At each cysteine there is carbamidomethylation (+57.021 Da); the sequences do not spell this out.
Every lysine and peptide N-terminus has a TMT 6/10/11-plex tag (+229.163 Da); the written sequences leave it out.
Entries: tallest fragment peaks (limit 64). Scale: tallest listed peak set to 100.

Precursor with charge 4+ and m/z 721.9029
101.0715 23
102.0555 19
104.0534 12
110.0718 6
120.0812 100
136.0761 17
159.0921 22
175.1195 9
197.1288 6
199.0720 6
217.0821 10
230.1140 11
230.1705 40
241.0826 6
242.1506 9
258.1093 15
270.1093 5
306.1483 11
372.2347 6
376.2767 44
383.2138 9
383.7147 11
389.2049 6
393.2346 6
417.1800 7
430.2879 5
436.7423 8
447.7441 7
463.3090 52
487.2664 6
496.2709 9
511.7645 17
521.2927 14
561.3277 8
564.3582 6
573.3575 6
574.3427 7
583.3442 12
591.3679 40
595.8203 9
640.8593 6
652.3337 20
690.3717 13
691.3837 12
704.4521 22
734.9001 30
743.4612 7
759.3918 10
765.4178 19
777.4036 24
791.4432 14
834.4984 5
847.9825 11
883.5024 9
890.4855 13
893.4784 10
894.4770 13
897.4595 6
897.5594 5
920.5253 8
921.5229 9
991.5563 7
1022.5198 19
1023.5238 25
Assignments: 376.2767: y_1, 463.3090: y_2, 564.3582: y_3, 583.3442: y_6 2+, 640.8593: y_7 2+, 691.3837: y_8 2+, 734.9001: y_9 2+, 791.4432: y_10 2+, 847.9825: y_11 2+, 883.5024: y_12 2+, 430.2879: b_2, 561.3277: b_3, 690.3717: b_4, 777.4036: b_5, 890.4855: b_6, 574.3427: y_6-H2O 2+, 759.3918: b_5-H2O, 101.0715: Imm-Q, 102.0555: Imm-E, 104.0534: Imm-M, 230.1705: whole tag
Peptide call: SIMESITQALLSTDKDETSK
Probability: 99%
Share of listed intensity explained: 39% | Cleavages seen: 15 of 19 | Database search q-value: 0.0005 | From protein: Exocyst complex component 8 (EXOC8, I3KPK8) | Organism: Oreochromis niloticus | Precursor neutral mass: 2883.582 Da
Probable co-eluting peptide: YQMLQEFASELQSK, charge 3, m/z 720.72; its peaks: 521.2927: b_2, 591.3679: y_3, 652.3337: b_3, 704.4521: y_4, 765.4178: b_4, 893.4784: b_5, 920.5253: y_6, 1022.5198: b_6

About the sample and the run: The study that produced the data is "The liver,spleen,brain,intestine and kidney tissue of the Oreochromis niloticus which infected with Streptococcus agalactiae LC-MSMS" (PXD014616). Sample organism: Oreochromis niloticus niloticus. The peptides result from digestion with trypsin. Instrument: Q Exactive, HCD.